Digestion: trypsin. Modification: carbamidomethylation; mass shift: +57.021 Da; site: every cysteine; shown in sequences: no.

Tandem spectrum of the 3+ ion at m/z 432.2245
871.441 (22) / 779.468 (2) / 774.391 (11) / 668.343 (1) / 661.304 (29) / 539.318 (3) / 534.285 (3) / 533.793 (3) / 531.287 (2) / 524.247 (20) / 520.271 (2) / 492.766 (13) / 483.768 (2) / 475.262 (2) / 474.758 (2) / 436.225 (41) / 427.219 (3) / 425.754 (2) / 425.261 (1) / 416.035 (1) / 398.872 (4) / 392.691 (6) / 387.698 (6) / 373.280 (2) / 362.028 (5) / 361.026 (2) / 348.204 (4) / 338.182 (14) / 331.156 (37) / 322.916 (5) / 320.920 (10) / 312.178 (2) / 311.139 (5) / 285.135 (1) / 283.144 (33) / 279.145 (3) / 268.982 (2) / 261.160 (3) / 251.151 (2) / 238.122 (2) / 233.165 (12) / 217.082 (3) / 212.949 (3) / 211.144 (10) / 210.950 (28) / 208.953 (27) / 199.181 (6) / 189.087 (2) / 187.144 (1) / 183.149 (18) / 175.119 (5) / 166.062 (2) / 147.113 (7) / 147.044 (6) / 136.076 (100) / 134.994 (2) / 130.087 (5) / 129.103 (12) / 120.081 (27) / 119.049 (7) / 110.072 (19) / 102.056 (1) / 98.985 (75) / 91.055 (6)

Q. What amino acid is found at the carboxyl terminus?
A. The residue is arginine (R).

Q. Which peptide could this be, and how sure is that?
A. YFLPIHGEYR, 0.99

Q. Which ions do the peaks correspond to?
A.
ion	m/z
imm(Y)	136.076
y7^2+	436.225
y5^2+	331.156
a2	283.144
y5	661.304
imm(F)	120.081
y7	871.441
y4	524.247
imm(H)	110.072
internal LP-CO	183.149
y2	338.182
y8^2+	492.766
internal FL-CO	233.165
y6	774.391
internal LP	211.144
y6^2+	387.698
b2	311.139
y1	175.119
internal PIH	348.204
y7-H2O^2+	427.219
internal FL	261.160
internal IH	251.151
imm(E)	102.056

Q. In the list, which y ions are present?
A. y1, y2, y4, y5, y6, y7 and y8.